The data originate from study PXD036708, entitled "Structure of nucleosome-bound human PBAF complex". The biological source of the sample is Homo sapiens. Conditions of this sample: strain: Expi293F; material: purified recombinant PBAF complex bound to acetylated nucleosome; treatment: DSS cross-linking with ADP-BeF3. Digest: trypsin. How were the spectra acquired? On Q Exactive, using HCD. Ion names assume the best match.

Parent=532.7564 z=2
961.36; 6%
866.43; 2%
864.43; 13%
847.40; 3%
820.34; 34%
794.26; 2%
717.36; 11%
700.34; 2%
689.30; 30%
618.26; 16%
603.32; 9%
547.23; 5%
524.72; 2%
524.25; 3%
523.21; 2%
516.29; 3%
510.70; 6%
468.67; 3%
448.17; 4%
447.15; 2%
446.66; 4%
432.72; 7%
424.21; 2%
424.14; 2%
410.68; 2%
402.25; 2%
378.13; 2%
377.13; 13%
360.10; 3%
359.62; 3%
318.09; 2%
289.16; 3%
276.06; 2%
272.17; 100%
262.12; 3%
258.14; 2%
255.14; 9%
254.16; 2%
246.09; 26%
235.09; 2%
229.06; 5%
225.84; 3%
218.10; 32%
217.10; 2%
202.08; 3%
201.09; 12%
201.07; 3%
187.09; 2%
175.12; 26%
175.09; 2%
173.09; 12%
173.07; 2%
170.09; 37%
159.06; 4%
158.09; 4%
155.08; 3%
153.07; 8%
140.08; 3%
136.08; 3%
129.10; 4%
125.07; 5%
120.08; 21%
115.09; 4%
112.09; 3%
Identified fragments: 175.12 y1; 289.16 y2; 402.25 y3; 516.29 y4; 603.32 y5; 717.36 y6; 864.43 y7; 432.72 y7^2; 201.09 b2; 158.09 y1-NH3; 700.34 y6-NH3; 847.40 y7-NH3; 424.21 y7-NH3^2; 173.09 a2; 524.25 p-NH3^2; 112.09 R-NH3 immonium; 120.08 F immonium
Rank 1: AEFNSNLNR
Conf.: 0.99
Elemental formula: C44H69N15O16
Calculated mass: 1063.5047 Da
Mass error: -6.0 ppm
Explained intensity: 24%
Backbone bonds with an ion: 7 of 8
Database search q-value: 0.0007
Source protein: PHD finger protein 10 (PHF10, Q8WUB8)
Species: Homo sapiens
Measured neutral mass: 1063.498 Da
Order not fixed by the main ion series: A1-E2